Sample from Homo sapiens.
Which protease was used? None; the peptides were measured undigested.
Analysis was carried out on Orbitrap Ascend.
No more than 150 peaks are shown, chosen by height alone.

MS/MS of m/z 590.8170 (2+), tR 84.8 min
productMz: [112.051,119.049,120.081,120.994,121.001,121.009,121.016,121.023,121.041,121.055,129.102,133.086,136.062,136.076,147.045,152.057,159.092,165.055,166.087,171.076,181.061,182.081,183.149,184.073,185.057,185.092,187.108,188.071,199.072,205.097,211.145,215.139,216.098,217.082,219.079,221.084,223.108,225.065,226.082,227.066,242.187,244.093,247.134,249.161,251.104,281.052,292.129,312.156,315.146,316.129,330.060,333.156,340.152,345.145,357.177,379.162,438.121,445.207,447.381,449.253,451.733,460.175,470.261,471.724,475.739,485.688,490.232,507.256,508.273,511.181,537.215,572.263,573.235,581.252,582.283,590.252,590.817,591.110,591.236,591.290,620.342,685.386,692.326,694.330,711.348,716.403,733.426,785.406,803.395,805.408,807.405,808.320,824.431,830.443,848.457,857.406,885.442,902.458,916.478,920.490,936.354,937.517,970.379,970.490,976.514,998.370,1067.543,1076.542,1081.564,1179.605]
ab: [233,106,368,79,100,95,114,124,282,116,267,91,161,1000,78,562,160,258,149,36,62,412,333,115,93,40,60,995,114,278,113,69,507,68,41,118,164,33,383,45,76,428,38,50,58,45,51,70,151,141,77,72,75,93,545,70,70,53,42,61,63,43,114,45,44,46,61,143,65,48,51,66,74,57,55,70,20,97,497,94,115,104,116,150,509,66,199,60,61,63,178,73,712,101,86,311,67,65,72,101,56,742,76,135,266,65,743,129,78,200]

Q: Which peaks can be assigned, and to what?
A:
y1 +F 166.087
y4 +KDV 508.273
y5++ +D 312.156
y7 +YA 857.406
y8 +I 970.490
y9 +P 1067.543
b2 +IP 211.145
b8 916.478
a2 183.149
p++ 590.817
immonium F 120.081
immonium Y 136.076

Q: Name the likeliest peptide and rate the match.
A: IPIYADKDVF
Posterior probability: 0.98
Could also be: none close
Looks chimeric with: NELLKSYQW, charge 2, m/z 590.80; its peaks: y1 205.097, b2 244.093, y2 333.156, b3 357.177, b4 470.261, b6 685.386, y5 711.348, y6 824.431, b7 848.457, y7 937.517, b8 976.514